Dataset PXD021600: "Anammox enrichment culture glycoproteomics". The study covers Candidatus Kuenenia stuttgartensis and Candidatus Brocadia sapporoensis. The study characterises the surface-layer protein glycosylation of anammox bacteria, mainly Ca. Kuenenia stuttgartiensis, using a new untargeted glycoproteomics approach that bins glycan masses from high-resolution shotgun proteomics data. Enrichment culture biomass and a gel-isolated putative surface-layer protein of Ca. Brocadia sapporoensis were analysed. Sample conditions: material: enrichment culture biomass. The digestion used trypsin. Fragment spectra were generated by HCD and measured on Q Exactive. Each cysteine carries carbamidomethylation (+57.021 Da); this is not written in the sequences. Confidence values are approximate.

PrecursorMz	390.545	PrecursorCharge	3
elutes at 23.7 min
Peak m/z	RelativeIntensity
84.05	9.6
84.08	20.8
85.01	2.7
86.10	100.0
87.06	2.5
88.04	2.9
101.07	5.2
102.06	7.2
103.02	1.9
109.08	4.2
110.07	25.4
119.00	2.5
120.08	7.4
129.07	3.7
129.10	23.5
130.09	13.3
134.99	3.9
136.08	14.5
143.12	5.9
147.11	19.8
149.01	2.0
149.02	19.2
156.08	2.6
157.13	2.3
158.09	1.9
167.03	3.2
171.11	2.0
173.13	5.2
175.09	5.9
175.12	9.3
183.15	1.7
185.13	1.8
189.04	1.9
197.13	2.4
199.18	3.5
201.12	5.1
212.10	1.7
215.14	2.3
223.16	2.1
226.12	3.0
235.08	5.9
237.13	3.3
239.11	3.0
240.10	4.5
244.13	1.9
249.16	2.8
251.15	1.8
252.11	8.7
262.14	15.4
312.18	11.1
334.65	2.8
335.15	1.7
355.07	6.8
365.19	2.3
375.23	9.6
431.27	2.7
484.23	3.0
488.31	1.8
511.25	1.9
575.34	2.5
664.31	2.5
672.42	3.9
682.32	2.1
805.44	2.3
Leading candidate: LNHTESLLDK
How sure: confident, 99%
Mods: none
Elemental formula: C50H84N14O18
Calculated monoisotopic mass: 1168.6088 Da
Backbone bonds with an ion: 6 of 9
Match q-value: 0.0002
Order not shown by the fragments: L1-H3, T4-E5
Interpreted peaks: 147.11 = y1, 262.14 = y2, 375.23 = y3, 488.31 = y4, 575.34 = y5, 805.44 = y7, 365.19 = b3, 682.32 = b6, 129.10 = y1-H2O, 130.09 = y1-NH3, 244.13 = y2-H2O, 664.31 = b6-H2O, 173.13 = int(SL-CO), 201.12 = int(SL), 239.11 = int(HT), 252.11 = int(NH), 84.05 = imm(E-H2O), 84.08 = imm(K-NH3), 86.10 = imm(L/I), 87.06 = imm(N), 88.04 = imm(D), 102.06 = imm(E), 110.07 = imm(H)